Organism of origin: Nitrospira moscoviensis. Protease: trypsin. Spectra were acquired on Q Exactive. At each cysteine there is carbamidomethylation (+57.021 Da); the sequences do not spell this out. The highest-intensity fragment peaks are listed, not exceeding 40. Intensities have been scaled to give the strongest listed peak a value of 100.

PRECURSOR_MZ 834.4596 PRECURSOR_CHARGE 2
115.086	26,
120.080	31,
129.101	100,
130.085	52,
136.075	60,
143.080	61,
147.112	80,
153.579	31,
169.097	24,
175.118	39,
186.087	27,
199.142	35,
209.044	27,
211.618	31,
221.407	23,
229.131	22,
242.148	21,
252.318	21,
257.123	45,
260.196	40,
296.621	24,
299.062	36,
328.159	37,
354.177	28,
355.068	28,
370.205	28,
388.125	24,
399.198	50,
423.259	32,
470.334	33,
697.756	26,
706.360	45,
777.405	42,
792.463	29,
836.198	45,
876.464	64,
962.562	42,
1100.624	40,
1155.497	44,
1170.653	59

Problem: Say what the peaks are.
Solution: a(2) 115.09 | y(1)-H2O 129.10 | y(1)-NH3 130.09 | imm Y 136.08 | b(2) 143.08 | y(1) 147.11 | internal-GQ 186.09 | internal-LQ 242.15 | internal-QQ 257.12 | y(2) 260.20 | b(4) 328.16 | internal-LQQ 370.21 | b(5) 399.20 | y(3) 423.26 | b(8) 706.36 | b(9) 777.41 | y(6) 792.46 | b(10) 876.46 | y(8) 962.56 | y(10) 1170.65

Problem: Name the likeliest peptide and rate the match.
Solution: AAGQAVAHAVLQQYLK
Estimated probability: 0.99
Other contenders: none in contention

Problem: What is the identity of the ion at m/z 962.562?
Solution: The peak at m/z 962.562 is the ion y(8), which here means the last 8 residues (AVLQQYLK), charge 1+.

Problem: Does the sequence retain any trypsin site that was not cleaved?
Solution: It has none.